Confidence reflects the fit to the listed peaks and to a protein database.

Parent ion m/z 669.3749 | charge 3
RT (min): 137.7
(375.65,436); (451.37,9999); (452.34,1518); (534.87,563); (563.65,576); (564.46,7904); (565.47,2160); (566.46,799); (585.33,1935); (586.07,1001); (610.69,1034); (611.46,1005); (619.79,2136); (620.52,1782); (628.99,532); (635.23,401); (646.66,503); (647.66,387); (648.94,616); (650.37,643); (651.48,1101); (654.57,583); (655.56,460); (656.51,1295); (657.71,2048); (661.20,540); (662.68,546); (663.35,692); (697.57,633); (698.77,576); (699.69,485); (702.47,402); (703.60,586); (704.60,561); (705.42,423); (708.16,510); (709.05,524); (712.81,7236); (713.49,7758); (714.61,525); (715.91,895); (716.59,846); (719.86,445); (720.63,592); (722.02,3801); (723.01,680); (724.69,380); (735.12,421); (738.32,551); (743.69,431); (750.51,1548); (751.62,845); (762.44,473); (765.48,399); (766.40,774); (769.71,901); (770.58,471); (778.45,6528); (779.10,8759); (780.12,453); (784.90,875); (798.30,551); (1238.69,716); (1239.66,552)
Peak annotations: 451.37 = y1, 564.46 = y2, 750.51 = y3, 534.87 = b6(2+), 585.33 = b7(2+), 628.99 = b8(2+), 722.02 = b9(2+), 778.45 = b10(2+), 1238.69 = b8-H2O, 619.79 = b8-H2O(2+), 712.81 = b9-H2O(2+), 769.71 = b10-H2O(2+), 452.34 = y1 13C, 565.47 = y2 13C, 751.62 = y3 13C
Putative IDs: {"[+304.2071]-LQC[+57.0215]SFQTSWLK[+304.2071]": 0.90}
PTMs: a TMTpro tag on the N-terminus, carbamidomethylation on C3 and a TMTpro tag on K11
Formula: C79[13C]14H146N18[15N]4O24S
Precursor error: +3.8 ppm
Intensity explained: 50%
Protein: Zinc finger and BTB domain-containing protein 10 (ZBTB10, Q96DT7)
Organism: Homo sapiens
Stretches of unproven order: L1-Q6

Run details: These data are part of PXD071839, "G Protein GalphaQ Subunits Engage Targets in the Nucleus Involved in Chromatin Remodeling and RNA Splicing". Taxonomy: Homo sapiens. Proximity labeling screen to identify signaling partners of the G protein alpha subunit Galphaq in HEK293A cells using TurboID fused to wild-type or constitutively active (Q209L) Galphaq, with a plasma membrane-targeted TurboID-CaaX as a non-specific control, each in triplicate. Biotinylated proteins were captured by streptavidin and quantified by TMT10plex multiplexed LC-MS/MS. The sample: strain: HEK293A; material: cells; extract: streptavidin pulldown of biotinylated proteins; multiplexed conditions: Galphaq(Q209L)-TurboID, Galphaq(wild type)-TurboID, TurboID-CaaX control. The sample was digested using trypsin. Peptides were fragmented with CID and the spectra were recorded on Orbitrap Fusion. Fragment tolerance: 0.5 m/z.